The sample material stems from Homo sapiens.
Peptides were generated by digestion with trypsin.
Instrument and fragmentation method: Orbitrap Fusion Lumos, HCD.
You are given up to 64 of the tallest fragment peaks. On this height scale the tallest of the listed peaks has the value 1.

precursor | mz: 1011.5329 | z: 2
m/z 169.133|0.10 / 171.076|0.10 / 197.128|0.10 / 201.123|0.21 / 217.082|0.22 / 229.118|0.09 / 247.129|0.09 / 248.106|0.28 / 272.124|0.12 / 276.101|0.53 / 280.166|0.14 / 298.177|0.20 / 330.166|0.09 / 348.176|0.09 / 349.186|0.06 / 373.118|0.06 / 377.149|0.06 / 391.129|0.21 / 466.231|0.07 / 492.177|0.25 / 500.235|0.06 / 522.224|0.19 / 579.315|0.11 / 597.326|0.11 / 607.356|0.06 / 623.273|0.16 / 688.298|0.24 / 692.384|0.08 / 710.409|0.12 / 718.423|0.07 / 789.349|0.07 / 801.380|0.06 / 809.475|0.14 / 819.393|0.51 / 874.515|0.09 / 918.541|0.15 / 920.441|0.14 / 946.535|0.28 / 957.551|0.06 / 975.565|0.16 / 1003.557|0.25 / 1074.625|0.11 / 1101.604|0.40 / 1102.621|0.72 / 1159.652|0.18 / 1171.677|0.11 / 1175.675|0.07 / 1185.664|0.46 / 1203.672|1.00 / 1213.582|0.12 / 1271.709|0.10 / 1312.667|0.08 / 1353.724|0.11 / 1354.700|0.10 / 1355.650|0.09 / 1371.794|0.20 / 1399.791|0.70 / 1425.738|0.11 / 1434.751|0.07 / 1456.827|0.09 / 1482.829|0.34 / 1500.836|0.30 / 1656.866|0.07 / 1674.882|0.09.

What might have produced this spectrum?
1. DLGPTLLVHGVTPVTC(+71.04)TDL [0.90]

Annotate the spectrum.
mz,ion
247.129,y2 +DL
348.176,y3 +T
522.224,y4 +C(+71.04)
623.273,y5 +T
819.393,y7 +PV
920.441,y8 +T
1213.582,y11 +HGV
1312.667,y12 +V
1425.738,y13 +L
229.118,b2 +DL
597.326,b6
710.409,b7 +L
809.475,b8 +V
946.535,b9 +H
1003.557,b10 +G
1102.621,b11 +V
1203.672,b12 +T
1399.791,b14 +PV
1500.836,b15 +T
1674.882,b16 +C(+71.04)
330.166,y3-H2O
801.380,y7-H2O
466.231,b5-H2O
579.315,b6-H2O
1185.664,b12-H2O
1482.829,b15-H2O
1656.866,b16-H2O
201.123,a2
918.541,a9
975.565,a10
1074.625,a11
1175.675,a12
1371.794,a14
169.133,internal PV-CO
197.128,internal PV
217.082,internal TD
248.106,internal TC(+71.04)-CO
276.101,internal TC(+71.04)
280.166,internal VTP-H2O
298.177,internal VTP
373.118,internal C(+71.04)TD-H2O
377.149,internal TC(+71.04)T
391.129,internal C(+71.04)TD
492.177,internal TC(+71.04)TD
688.298,internal PVTC(+71.04)TD